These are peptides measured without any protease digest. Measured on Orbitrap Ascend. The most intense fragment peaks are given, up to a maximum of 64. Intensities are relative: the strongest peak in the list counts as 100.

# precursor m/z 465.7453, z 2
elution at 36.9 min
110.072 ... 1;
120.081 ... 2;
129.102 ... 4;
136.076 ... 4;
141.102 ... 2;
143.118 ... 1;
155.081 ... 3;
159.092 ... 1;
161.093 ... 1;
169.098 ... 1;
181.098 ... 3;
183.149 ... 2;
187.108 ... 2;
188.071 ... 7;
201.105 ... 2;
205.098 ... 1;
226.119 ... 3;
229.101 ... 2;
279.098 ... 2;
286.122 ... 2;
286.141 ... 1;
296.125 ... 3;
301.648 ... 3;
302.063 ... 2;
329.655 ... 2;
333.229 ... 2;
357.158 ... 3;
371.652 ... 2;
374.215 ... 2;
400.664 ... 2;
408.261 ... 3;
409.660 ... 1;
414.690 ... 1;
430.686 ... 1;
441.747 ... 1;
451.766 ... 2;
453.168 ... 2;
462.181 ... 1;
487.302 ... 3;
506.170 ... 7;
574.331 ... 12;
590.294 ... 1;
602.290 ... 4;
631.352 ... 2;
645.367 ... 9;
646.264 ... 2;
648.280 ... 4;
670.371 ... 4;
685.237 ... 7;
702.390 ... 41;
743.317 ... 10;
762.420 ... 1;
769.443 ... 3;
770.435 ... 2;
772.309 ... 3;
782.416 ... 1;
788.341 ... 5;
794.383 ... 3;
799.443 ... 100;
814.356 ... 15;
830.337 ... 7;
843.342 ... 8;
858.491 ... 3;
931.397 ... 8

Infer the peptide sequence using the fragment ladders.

The precursor ion (m/z 465.7453, charge 2+) has a neutral mass of 929.476 Da.

y series, read from the C-terminus, starting from water plus a proton (19.018):
y(n) 374.215: +355.197 = an unresolved gap
y(n) 487.302: +113.087 = L/I
y(n) 574.331: +87.029 = S
y(n) 645.367: +71.036 = A
y(n) 702.390: +57.023 = G
y(n) 799.443: +97.053 = P
Last y ion to MH+: 131.04 = M

b ladder as read from the N-terminus, with a proton (1.007) as the base:
b2 229.101: +228.094 = perhaps D + L/I, or E + V, or M + P, or N + N (order unknown)
b3 286.122: +57.021 = G
b4 357.158: +71.036 = A

Result: MPGASL[gap 355.197], incomplete where a mass is shown. L stands for leucine or isoleucine, which have the same mass.

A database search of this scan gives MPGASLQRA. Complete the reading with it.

The gap of 355.197 is QRA, calculated 355.197.
Its calculated mass is 929.475 Da, and the precursor gives 929.476.

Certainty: high
Fragment annotation:
374.215,y3
487.302,y4
574.331,y5
645.367,y6
702.390,y7
799.443,y8
229.101,b2
286.122,b3
357.158,b4
782.416,y8-NH3
201.105,a2
155.081,int PG
226.119,int PGA